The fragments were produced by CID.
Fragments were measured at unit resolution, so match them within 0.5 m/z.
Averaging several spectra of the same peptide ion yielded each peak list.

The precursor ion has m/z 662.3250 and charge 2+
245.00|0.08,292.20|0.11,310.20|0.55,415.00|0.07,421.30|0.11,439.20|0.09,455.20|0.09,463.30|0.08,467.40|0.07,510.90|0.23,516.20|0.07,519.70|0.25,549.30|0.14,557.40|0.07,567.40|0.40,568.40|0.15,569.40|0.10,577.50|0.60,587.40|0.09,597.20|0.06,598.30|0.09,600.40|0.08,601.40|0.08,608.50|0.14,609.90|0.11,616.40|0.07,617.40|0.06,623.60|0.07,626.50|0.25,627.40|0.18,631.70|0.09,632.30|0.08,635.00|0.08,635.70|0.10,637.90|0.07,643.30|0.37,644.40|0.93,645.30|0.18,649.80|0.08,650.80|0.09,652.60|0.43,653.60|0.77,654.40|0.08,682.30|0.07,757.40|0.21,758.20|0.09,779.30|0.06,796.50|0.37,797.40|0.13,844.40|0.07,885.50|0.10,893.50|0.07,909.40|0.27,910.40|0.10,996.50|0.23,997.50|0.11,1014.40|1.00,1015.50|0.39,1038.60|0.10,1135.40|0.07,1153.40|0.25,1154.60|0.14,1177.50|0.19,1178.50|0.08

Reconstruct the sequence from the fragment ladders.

The precursor ion at m/z 662.3250 carries charge 2+, so its neutral mass is 1322.635 Da.

The y series is read from the C-terminus and starts from water plus a proton (19.018):
y2 310.20: +291.18 = perhaps K/Q + Y (order unknown)
y3 439.20: +129.00 = E
y4 567.40: +128.20 = K/Q
y5 682.30: +114.90 = D
y6 796.50: +114.20 = N
y7 909.40: +112.90 = L/I
y8 1038.60: +129.20 = E
y9 1153.40: +114.80 = D
Gap between the last y ion and the whole peptide (MH+): 170.24 = perhaps A + V, or G + L/I (order unknown)

b-ion series, N-terminus onward, starting at 1.007 (a proton):
b ion 415.00: +413.99 = an open gap
b ion 757.40: +342.40 = perhaps R + W (order unknown)
b ion 885.50: +128.10 = K/Q
b ion 1014.40: +128.90 = E
b ion 1177.50: +163.10 = Y
Interval from the last b ion to the full peptide (MH+ less H2O): 128.13 = K/Q

Sequence with mass gaps: [gap 170.24]DELND(K/Q)EY(K/Q). Each L may be isoleucine.

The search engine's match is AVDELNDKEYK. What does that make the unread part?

170.24: AV, 170.106 by calculation
The peptide's calculated mass is 1322.635 Da.

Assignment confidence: 99%
Ion assignments:
- 292.20: y2-H2O
- 310.20: y2
- 415.00: b4
- 421.30: y3-H2O
- 439.20: y3
- 455.20: y7 2+
- 519.70: y8 2+
- 549.30: y4-H2O
- 567.40: y4
- 568.40: y4 iso1
- 577.50: y9 2+
- 653.60: precursor-H2O 2+
- 682.30: y5
- 757.40: b7
- 779.30: y6-NH3
- 796.50: y6
- 797.40: y6 iso1
- 885.50: b8
- 909.40: y7
- 910.40: y7 iso1
- 996.50: b9-H2O
- 997.50: b9-H2O iso1
- 1014.40: b9
- 1015.50: b9 iso1
- 1038.60: y8
- 1135.40: y9-H2O
- 1153.40: y9
- 1154.60: y9 iso1
- 1177.50: b10
- 1178.50: b10 iso1